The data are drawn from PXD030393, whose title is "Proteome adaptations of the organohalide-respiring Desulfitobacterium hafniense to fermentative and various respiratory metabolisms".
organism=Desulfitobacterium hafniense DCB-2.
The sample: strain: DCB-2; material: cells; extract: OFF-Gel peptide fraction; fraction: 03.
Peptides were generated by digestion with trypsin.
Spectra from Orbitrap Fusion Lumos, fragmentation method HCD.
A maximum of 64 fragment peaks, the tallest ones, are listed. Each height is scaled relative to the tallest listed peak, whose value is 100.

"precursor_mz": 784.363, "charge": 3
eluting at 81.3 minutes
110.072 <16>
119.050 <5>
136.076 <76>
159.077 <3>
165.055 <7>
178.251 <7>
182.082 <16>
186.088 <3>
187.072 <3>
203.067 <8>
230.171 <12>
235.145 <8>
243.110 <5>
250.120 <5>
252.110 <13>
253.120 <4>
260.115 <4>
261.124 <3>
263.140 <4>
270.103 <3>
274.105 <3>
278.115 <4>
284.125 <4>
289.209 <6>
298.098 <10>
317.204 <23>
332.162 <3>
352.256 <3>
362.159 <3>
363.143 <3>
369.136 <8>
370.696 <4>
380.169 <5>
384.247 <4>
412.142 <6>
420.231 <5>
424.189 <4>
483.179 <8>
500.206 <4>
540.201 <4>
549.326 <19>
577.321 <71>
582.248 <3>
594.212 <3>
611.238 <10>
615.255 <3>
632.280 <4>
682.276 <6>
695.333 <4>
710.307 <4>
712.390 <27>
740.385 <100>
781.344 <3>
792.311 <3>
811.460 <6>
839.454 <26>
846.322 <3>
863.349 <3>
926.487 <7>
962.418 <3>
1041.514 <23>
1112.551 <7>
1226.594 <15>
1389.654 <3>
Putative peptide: [+229.1629]-SPYYVSDANYVAC[+57.0215]HNQAY
Certainty: 99%
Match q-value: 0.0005
From protein: Pyruvate:ferredoxin oxidoreductase (Dhaf_0054, B8FY18)
Location: 475-492
Residues whose order the peaks leave open: P2-Y3, H14-Q16
Marked peaks:
  740.385 b4
  136.076 Y immonium
  577.321 b3
  712.390 a4
  839.454 b5
  317.204 b1
  1041.514 b7
  549.326 a3
  182.082 y1
  110.072 H immonium
  1226.594 b9
  252.110 int HN
  230.171 tag ion
  298.098 int C[+57.0215]H
  203.067 int SD
  369.136 int AC[+57.0215]H
  235.145 int YV-CO
  483.179 int AC[+57.0215]HN
  1112.551 b8
  926.487 b6
  412.142 int C[+57.0215]HN
  811.460 a5
  289.209 a1
  380.169 int HNQ
  243.110 int NQ
  250.120 int NY-CO
  632.280 y5
  263.140 int YV
  540.201 int C[+57.0215]HNQ
  424.189 int PYY
  253.120 y2
  278.115 int NY
  962.418 y8
  792.311 y6
  863.349 y7
  186.088 int AN
  846.322 y7-NH3
  274.105 int SDA
  261.124 int PY
  187.072 int DA
  159.077 int DA-CO
  1389.654 b10
  270.103 int C[+57.0215]H-CO
  615.255 y5-NH3